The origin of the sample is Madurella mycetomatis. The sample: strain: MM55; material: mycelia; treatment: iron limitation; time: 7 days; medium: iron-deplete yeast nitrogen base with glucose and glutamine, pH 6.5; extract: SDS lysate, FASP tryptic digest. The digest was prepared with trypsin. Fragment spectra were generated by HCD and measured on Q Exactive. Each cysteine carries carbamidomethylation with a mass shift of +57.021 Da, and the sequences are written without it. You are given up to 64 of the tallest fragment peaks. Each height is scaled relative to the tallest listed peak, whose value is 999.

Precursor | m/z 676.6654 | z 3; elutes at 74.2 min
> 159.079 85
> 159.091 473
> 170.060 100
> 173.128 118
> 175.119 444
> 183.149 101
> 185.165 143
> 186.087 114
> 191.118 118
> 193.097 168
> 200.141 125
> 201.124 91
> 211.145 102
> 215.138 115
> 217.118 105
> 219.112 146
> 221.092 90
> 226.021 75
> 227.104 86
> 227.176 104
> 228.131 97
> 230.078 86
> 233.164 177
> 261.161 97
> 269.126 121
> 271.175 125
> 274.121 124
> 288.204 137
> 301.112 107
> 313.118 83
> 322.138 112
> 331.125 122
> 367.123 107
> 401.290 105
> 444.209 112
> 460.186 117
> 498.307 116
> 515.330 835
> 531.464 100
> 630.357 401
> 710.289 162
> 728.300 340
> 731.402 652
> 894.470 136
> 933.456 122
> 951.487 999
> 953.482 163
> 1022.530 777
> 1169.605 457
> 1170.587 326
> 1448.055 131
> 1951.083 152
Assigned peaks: 951.487 is y8 | 515.330 is y4 | 1022.530 is y9 | 731.402 is y6 | 159.091 is W immonium | 1169.605 is y10 | 175.119 is y1 | 630.357 is y5 | 728.300 is b7-H2O | 233.164 is internal LF-CO | 193.097 is internal GY-CO | 219.112 is internal FA | 288.204 is y2 | 894.470 is y7 | 271.175 is y2-NH3 | 274.121 is b2 | 331.125 is internal TDN | 191.118 is internal FA-CO | 460.186 is b4 | 498.307 is y4-NH3 | 215.138 is internal TL | 186.087 is internal GQ | 322.138 is internal GYT | 444.209 is internal TDNI | 301.112 is internal DGQ | 401.290 is y3 | 227.176 is internal II | 261.161 is internal LF | 221.092 is internal GY | 230.078 is internal DN
What it could be:
1. WSADGQTLFAGYTDNIIR (confidence 99%)
Modifications: none; Elemental formula: C91H134N24O29; Calculated monoisotopic mass: 2026.9749 Da; Mass error: -0.2 ppm; Intensity explained: 75%; Cleavages seen: 12 of 17; From protein: Guanine nucleotide-binding protein subunit beta-like protein (MMYC01_202663, A0A175WCS6); Location: 291-308; Organism: Madurella mycetomatis; Specificity: one end was not made by the enzyme; Residues whose order the peaks leave open: W1-S2, A3-D4, G5-L8